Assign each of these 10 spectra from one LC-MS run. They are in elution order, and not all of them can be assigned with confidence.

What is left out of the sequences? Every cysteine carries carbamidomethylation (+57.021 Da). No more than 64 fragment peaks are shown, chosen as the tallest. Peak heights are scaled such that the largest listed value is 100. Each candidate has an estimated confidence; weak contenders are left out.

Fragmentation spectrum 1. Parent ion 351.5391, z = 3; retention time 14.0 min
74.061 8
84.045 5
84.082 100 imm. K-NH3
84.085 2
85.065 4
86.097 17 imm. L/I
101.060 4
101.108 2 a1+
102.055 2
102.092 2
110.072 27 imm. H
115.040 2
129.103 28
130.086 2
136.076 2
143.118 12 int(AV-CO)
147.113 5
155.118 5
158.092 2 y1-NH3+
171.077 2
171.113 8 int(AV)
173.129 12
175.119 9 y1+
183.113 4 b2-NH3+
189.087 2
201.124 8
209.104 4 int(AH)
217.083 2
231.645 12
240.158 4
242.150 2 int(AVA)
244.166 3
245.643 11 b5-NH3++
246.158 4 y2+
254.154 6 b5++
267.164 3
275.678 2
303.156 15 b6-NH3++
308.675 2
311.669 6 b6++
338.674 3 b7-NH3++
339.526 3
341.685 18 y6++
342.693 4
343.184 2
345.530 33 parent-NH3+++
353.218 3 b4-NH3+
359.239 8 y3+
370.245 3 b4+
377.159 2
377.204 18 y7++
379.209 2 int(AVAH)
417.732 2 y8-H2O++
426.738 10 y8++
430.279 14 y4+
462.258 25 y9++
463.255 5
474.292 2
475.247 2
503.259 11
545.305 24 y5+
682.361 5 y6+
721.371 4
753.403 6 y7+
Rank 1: KAVAHDALAR at M+1
Confidence: 99%
Could also be: none

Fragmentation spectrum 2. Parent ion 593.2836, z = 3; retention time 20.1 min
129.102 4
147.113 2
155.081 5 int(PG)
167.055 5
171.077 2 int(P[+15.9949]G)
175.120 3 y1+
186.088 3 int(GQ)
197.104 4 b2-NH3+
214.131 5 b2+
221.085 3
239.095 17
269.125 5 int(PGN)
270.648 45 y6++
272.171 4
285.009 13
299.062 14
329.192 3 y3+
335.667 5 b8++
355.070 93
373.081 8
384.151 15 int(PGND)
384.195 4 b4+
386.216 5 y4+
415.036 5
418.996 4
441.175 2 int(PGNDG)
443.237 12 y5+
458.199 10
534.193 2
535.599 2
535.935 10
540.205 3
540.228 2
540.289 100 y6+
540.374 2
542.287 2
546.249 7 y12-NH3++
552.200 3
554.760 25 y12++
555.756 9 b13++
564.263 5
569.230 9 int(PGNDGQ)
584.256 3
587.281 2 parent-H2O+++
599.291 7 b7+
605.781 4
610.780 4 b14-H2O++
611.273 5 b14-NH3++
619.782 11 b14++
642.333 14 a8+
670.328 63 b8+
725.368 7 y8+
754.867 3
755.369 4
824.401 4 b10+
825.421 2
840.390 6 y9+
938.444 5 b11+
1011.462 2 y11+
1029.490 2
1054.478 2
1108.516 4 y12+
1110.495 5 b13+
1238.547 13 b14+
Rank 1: GRP[+15.9949]GASGAPGNDGQPGGPGR
Confidence: 65%
Could also be: none

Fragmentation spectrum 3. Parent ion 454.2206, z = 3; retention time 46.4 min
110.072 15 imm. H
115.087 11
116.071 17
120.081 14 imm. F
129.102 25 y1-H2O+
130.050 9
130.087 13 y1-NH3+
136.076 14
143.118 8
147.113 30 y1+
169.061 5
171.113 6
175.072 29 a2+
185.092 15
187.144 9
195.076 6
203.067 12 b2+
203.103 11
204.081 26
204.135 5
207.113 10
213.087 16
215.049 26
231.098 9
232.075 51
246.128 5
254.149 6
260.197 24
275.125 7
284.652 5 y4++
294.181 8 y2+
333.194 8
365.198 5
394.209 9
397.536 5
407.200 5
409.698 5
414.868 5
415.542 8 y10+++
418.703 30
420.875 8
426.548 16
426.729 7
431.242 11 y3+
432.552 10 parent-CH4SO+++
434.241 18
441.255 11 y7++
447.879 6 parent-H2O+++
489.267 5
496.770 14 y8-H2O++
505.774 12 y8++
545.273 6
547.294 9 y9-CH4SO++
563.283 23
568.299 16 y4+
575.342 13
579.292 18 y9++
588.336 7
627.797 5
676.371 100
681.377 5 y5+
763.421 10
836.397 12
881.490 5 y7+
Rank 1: DSM[+15.9949]ESLIHHFK at M+1
Confidence: 99%
Could also be: none

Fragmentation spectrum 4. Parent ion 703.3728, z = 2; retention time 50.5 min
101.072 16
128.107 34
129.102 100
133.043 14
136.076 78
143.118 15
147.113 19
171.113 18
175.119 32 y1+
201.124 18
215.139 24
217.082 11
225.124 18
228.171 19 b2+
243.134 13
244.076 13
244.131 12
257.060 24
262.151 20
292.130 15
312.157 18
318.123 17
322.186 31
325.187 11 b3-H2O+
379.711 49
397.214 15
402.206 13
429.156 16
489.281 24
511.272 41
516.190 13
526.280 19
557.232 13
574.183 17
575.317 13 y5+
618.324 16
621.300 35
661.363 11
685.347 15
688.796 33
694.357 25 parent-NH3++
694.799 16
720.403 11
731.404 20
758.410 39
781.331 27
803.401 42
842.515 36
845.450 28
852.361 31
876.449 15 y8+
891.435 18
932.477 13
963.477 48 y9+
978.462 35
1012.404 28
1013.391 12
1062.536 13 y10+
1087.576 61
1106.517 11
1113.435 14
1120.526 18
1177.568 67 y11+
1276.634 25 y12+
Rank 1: KVDVSSVDEAVTR at M+1
Confidence: 99%
Could also be: none

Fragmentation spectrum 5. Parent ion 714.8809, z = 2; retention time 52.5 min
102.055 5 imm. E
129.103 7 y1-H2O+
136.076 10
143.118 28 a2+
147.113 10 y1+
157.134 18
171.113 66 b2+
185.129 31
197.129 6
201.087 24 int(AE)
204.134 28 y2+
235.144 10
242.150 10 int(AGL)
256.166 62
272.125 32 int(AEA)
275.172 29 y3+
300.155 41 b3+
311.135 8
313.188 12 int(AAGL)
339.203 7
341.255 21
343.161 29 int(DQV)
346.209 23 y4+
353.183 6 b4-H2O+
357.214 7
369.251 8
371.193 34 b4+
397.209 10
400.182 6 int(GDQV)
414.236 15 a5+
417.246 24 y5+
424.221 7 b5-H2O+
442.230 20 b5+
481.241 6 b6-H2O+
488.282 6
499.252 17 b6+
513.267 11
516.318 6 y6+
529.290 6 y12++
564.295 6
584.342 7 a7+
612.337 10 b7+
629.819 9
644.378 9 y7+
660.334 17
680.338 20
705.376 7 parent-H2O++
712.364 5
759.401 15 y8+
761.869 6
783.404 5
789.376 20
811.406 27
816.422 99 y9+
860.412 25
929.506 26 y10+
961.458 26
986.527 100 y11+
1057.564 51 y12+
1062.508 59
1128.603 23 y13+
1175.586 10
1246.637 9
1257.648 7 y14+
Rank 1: VAEAAGLGDQVAAAGK at M+1
Confidence: 99%
Could also be: none

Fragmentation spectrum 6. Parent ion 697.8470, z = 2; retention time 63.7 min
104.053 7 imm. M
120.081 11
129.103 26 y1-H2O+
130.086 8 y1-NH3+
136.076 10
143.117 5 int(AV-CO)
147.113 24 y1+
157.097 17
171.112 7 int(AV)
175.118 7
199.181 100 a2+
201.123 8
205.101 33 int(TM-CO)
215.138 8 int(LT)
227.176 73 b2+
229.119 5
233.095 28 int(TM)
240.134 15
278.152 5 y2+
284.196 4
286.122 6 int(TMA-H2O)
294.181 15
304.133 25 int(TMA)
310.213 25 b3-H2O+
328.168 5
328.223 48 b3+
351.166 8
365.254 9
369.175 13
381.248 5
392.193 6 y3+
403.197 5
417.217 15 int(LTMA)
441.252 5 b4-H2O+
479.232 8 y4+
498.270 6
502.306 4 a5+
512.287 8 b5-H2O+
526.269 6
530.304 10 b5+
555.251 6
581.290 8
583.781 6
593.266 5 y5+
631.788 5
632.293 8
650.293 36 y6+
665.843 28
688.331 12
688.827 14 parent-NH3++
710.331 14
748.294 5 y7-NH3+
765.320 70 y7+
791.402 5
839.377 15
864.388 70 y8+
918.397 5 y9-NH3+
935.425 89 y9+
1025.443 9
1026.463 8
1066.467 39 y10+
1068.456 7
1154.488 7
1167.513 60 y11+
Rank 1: LLTMAVDGNSNMK at M+1
Confidence: 99%
Could also be: none

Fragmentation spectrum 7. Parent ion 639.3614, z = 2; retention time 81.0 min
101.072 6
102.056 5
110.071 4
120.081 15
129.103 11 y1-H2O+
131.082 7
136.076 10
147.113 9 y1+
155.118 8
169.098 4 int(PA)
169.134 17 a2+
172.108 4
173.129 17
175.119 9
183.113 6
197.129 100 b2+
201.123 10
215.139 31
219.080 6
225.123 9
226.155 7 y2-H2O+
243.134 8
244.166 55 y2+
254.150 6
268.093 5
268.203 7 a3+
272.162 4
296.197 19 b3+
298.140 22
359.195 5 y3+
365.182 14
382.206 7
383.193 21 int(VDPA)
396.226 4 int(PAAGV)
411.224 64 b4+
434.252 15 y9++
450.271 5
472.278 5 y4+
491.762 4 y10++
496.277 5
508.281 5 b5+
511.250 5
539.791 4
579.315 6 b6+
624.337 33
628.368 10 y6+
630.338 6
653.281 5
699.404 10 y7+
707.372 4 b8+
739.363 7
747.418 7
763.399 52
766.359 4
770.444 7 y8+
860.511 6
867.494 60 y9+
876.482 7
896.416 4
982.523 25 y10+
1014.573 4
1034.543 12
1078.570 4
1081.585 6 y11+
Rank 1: [+26.0157]-LGVDPAAGVLDPK
Confidence: 90%
Could also be: none

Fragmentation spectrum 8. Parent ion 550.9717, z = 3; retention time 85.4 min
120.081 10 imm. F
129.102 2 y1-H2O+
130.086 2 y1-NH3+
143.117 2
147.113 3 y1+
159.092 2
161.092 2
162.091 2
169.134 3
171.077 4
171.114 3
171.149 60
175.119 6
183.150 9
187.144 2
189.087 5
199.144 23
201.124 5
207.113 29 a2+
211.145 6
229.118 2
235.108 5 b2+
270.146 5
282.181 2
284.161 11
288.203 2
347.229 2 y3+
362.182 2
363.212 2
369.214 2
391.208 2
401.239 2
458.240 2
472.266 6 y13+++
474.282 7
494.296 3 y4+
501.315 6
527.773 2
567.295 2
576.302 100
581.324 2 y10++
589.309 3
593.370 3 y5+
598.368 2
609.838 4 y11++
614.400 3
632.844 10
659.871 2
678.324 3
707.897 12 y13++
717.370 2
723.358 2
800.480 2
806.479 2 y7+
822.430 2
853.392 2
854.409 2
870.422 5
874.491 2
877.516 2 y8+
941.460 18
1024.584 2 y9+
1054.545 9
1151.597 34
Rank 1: SFPVGHFANVVFSIK at M+2
Confidence: 99%
Could also be: none

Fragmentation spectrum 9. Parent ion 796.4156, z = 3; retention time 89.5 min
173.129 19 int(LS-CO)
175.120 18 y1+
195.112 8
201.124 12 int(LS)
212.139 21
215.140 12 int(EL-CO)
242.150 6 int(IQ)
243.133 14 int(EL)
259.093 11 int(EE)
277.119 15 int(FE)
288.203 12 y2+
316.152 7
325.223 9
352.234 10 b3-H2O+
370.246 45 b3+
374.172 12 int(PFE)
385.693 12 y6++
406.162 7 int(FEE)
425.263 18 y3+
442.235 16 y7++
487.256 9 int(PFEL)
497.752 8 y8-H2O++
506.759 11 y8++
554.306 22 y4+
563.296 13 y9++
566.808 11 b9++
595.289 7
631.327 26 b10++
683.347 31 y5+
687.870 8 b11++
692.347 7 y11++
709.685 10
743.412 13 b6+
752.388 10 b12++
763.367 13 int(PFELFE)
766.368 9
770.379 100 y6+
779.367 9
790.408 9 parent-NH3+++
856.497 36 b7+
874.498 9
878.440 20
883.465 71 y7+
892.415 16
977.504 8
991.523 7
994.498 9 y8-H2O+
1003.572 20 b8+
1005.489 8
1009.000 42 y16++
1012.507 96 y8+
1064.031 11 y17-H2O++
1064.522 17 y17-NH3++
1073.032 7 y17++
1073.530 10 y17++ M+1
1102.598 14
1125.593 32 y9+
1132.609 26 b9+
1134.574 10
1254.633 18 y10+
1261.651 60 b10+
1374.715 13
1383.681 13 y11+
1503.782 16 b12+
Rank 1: KIQPFELFEEIELSEEHLR at M+1
Confidence: 99%
Could also be: none

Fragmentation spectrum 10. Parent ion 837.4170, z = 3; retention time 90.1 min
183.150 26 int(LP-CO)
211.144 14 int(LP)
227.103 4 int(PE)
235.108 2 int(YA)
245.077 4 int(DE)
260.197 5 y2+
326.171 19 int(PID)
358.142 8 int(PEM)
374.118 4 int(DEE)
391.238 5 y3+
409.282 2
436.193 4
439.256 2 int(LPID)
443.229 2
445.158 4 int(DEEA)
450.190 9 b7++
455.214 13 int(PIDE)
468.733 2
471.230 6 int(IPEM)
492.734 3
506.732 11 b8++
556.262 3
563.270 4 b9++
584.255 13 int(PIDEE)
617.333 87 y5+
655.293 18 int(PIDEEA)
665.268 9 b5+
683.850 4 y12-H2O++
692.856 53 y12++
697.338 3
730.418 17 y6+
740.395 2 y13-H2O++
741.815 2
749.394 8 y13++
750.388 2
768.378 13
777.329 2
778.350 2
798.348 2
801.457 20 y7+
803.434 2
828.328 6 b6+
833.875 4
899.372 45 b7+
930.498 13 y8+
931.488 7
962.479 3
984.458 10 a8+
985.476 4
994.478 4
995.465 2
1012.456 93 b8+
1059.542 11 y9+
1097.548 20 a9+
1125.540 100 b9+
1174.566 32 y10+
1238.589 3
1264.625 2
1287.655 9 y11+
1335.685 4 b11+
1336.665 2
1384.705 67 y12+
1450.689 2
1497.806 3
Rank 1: FRDMDYALLPIDEEAIPEMIK at M+1
Confidence: 99%
Could also be: none

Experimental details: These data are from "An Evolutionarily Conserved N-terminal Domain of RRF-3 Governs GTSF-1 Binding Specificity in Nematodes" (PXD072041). Organisms in this study: Caenorhabditis briggsae and Pristionchus pacificus. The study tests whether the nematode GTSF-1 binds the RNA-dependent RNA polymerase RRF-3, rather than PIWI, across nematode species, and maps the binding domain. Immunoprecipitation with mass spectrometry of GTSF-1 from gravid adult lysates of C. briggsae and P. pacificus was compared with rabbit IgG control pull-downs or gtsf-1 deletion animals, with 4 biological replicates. Gravid adult lysate immunoprecipitation; short SDS-PAGE run, in-gel trypsin digestion, StageTip desalting; nano-LC C18 94 min gradient on Q Exactive Plus, top 10 data-dependent acquisition, label-free quantification with MaxQuant. The proteins had been digested by trypsin. Acquired on Q Exactive Plus with HCD.